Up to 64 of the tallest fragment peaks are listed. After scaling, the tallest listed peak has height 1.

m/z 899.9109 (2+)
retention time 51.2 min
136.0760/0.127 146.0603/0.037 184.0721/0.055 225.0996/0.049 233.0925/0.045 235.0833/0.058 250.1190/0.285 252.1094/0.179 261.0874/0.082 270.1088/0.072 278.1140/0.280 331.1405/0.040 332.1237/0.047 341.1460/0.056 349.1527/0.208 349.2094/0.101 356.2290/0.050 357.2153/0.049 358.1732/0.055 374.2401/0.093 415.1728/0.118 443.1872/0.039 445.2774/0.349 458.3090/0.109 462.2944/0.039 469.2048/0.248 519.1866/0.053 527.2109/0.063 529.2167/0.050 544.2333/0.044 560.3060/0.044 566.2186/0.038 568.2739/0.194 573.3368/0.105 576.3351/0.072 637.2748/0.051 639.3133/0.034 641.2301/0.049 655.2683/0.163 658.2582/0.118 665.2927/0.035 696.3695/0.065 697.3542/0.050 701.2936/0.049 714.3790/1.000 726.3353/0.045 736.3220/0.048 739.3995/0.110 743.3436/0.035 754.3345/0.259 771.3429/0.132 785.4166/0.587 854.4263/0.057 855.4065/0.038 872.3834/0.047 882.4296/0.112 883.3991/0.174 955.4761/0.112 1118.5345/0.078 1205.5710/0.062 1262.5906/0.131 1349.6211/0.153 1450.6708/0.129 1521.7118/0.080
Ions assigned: 349.21 y3, 462.29 y4, 576.34 y5, 739.40 y6, 854.43 y7, 955.48 y8, 1118.53 y9, 1205.57 y10, 1262.59 y11, 1349.62 y12, 1450.67 y13, 1521.71 y14, 278.11 b2, 349.15 b3, 261.09 b2-NH3, 331.14 b3-H2O, 332.12 b3-NH3, 250.12 a2, 136.08 imm(Y)
First choice: NYATSGSYTDYNITTK
Confidence: almost certain
Next best: none found
Modified residues: none
Chemical formula: C78H115N19O30
Theoretical neutral mass: 1797.8057 Da
Error: +0.8 ppm
Matched intensity: 29%
Bond coverage: 12 of 15
Protein's organism: Segatella baroniae
Measured neutral mass: 1797.807 Da

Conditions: Sample: Segatella baroniae B14. Peptides were produced with trypsin as the protease. The instrument in this experiment was Q Exactive HF; ions were fragmented by HCD.